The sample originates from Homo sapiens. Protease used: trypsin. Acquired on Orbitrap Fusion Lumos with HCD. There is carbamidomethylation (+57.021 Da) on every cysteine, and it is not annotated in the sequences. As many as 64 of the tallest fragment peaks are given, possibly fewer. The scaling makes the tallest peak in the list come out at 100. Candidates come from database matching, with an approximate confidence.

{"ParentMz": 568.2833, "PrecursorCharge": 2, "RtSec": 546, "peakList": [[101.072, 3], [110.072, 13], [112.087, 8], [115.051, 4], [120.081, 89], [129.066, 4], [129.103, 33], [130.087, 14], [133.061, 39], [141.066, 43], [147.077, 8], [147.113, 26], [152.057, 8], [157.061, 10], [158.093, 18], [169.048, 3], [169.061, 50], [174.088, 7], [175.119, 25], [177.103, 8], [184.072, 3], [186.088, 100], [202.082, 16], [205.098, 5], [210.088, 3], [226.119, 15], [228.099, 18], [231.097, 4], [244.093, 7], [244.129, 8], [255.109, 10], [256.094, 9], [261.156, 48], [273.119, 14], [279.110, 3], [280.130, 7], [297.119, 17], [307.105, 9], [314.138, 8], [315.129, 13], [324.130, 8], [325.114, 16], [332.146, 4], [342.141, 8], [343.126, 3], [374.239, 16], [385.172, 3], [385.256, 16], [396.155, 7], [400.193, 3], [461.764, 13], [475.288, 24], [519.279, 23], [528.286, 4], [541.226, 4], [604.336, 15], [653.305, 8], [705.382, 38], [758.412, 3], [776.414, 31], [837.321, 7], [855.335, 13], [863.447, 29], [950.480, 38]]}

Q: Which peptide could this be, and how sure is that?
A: ANSSATETINK (99%)

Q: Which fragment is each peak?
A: 147.11 y1; 261.16 y2; 374.24 y3; 475.29 y4; 604.34 y5; 705.38 y6; 776.41 y7; 863.45 y8; 950.48 y9; 186.09 b2; 273.12 b3; 129.10 y1-H2O; 130.09 y1-NH3; 244.13 y2-NH3; 758.41 y7-H2O; 169.06 b2-NH3; 255.11 b3-H2O; 256.09 b3-NH3; 342.14 b4-H2O; 343.13 b4-NH3; 158.09 a2; 174.09 internal NS-CO; 184.07 internal NS-H2O; 202.08 internal NS; 231.10 internal TE; 314.14 internal TET-H2O; 332.15 internal TET

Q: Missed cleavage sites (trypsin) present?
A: It has none.

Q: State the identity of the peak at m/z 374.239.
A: m/z 374.239, ion y3, the last 3 residues (INK), charge 1+.

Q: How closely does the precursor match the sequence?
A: Using the theoretical m/z of 568.2831, one obtains an error of +0.3 ppm.